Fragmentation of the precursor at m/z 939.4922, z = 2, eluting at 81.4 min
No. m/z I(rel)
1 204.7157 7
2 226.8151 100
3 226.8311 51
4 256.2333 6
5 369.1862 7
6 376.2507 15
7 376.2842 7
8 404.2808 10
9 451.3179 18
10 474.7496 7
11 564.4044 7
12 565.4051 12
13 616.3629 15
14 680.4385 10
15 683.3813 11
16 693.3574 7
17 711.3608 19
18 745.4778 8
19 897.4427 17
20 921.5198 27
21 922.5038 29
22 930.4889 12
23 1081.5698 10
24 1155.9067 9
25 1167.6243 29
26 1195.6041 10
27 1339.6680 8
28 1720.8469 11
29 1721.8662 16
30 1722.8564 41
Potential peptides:
1. [TMTpro]-AYGDWLANPLSPGGR (good)
PTMs: a TMTpro tag on the N-terminus | Precursor error: -3.1 ppm | Bond coverage: 6 of 14
Explained peaks:
369.19  y4-NH3
376.25  b1
683.38  y7
693.36  b4-H2O
711.36  b4
897.44  b5
930.49  precursor-H2O²⁺
1081.57  b7
1167.62  y11
1195.60  b8
1339.67  y13

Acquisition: The sample was digested using trypsin. The experiment used Orbitrap Fusion Lumos as its mass spectrometer.